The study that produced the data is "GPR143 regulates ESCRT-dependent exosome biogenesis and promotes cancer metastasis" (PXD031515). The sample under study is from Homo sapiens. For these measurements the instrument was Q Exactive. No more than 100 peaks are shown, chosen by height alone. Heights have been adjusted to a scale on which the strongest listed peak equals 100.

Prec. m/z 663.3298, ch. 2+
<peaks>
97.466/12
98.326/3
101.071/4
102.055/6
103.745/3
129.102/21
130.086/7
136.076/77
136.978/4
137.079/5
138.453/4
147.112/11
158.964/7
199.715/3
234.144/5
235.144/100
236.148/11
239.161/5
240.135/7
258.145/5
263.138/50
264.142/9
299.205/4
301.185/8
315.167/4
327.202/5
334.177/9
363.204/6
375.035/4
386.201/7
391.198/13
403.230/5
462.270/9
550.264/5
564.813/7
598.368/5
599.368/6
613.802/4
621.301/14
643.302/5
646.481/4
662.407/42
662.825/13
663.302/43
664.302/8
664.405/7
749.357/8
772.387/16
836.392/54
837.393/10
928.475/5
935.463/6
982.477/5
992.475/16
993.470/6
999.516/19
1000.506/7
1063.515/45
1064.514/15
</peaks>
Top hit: YVAGVSQAM[+15.9949]QQK 0.99
Modifications: oxidation on M9 | Chemical formula: C56H92N16O19S | Precursor mass error: +0.4 ppm | Protein's organism: Homo sapiens
Peak identities:
* 147.112 = y1
* 403.230 = y3
* 550.264 = y4
* 621.301 = y5
* 749.357 = y6
* 836.392 = y7
* 935.463 = y8
* 992.475 = y9
* 1063.515 = y10
* 263.138 = b2
* 334.177 = b3
* 391.198 = b4
* 129.102 = y1-H2O
* 130.086 = y1-NH3
* 258.145 = y2-NH3
* 386.201 = y3-NH3
* 772.387 = y7-CH4SO
* 928.475 = y9-CH4SO
* 999.516 = y10-CH4SO
* 235.144 = a2
* 363.204 = a4
* 315.167 = int VSQ
* 327.202 = int VAGV
* 101.071 = Imm-Q
* 136.076 = Imm-Y
* 137.079 = Imm-Y iso1
* 236.148 = a2 iso1
* 264.142 = b2 iso1
* 837.393 = y7 iso1
* 993.470 = y9 iso1
* 1000.506 = y10-CH4SO iso1
* 1064.514 = y10 iso1